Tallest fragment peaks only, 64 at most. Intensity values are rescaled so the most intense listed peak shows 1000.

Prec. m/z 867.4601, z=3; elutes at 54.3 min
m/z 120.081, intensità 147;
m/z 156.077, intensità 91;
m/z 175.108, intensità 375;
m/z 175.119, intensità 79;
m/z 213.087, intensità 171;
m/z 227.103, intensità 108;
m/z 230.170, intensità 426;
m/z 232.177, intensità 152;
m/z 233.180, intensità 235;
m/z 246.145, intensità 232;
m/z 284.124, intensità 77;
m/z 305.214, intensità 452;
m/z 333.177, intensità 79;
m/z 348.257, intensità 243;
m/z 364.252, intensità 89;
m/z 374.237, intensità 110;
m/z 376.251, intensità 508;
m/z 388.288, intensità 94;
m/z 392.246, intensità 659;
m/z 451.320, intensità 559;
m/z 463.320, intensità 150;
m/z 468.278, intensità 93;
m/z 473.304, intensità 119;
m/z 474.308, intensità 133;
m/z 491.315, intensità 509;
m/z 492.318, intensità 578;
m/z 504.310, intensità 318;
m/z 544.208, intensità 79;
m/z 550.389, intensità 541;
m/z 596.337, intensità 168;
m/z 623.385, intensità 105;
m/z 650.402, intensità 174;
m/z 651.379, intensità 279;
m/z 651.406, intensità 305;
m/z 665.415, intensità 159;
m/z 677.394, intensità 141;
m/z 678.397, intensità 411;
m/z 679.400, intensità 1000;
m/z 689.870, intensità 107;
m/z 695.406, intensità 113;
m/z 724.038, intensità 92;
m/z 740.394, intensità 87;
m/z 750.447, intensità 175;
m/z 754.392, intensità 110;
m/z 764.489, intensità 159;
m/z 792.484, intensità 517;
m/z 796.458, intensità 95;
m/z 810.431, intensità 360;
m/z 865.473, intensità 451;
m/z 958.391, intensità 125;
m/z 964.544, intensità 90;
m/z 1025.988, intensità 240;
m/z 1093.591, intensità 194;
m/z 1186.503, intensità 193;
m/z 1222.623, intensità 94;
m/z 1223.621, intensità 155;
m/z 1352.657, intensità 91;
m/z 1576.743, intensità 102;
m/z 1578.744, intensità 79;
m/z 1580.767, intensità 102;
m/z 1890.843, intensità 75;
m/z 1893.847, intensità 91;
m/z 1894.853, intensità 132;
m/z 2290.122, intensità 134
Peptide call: [+304.2071]-AQFVDVEEREPEAMDVK[+304.2071], 90%
Elemental formula: C101[13C]14H184N24[15N]4O37S
Theoretical neutral mass: 2599.3449 Da
Bonds covered: 14 of 16
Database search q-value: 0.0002
From protein: Teneurin transmembrane protein 4 (Tenm4, A0ABK0LJN5)
Position in protein: 13-29
Precursor neutral mass: 2599.358 Da
Marked peaks:
m/z 120.081, intensità 147 = F immonium;
m/z 156.077, intensità 91 = none;
m/z 175.108, intensità 375 = none;
m/z 175.119, intensità 79 = none;
m/z 213.087, intensità 171 = none;
m/z 227.103, intensità 108 = none;
m/z 230.170, intensità 426 = none;
m/z 232.177, intensità 152 = none;
m/z 233.180, intensità 235 = none;
m/z 246.145, intensità 232 = none;
m/z 284.124, intensità 77 = none;
m/z 305.214, intensità 452 = cleaved tag;
m/z 333.177, intensità 79 = none;
m/z 348.257, intensità 243 = a1;
m/z 364.252, intensità 89 = none;
m/z 374.237, intensità 110 = none;
m/z 376.251, intensità 508 = b1;
m/z 388.288, intensità 94 = none;
m/z 392.246, intensità 659 = none;
m/z 451.320, intensità 559 = y1;
m/z 463.320, intensità 150 = none;
m/z 468.278, intensità 93 = none;
m/z 473.304, intensità 119 = none;
m/z 474.308, intensità 133 = none;
m/z 491.315, intensità 509 = none;
m/z 492.318, intensità 578 = none;
m/z 504.310, intensità 318 = b2;
m/z 544.208, intensità 79 = int(PEAMD);
m/z 550.389, intensità 541 = y2;
m/z 596.337, intensità 168 = none;
m/z 623.385, intensità 105 = a3;
m/z 650.402, intensità 174 = none;
m/z 651.379, intensità 279 = b3;
m/z 651.406, intensità 305 = none;
m/z 665.415, intensità 159 = y3;
m/z 677.394, intensità 141 = none;
m/z 678.397, intensità 411 = none;
m/z 679.400, intensità 1000 = none;
m/z 689.870, intensità 107 = b9 2+;
m/z 695.406, intensità 113 = none;
m/z 724.038, intensità 92 = none;
m/z 740.394, intensità 87 = none;
m/z 750.447, intensità 175 = b4;
m/z 754.392, intensità 110 = b10 2+;
m/z 764.489, intensità 159 = none;
m/z 792.484, intensità 517 = none;
m/z 796.458, intensità 95 = y4;
m/z 810.431, intensità 360 = none;
m/z 865.473, intensità 451 = b5;
m/z 958.391, intensità 125 = none;
m/z 964.544, intensità 90 = b6;
m/z 1025.988, intensità 240 = b15 2+;
m/z 1093.591, intensità 194 = b7;
m/z 1186.503, intensità 193 = none;
m/z 1222.623, intensità 94 = b8;
m/z 1223.621, intensità 155 = none;
m/z 1352.657, intensità 91 = none;
m/z 1576.743, intensità 102 = none;
m/z 1578.744, intensità 79 = none;
m/z 1580.767, intensità 102 = none;
m/z 1890.843, intensità 75 = none;
m/z 1893.847, intensità 91 = none;
m/z 1894.853, intensità 132 = none;
m/z 2290.122, intensità 134 = none

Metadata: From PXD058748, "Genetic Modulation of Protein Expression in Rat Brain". This sample is of Rattus norvegicus origin. Conditions of this sample: material: whole brain. enzyme=trypsin. Data were collected with HCD fragmentation on Orbitrap Fusion.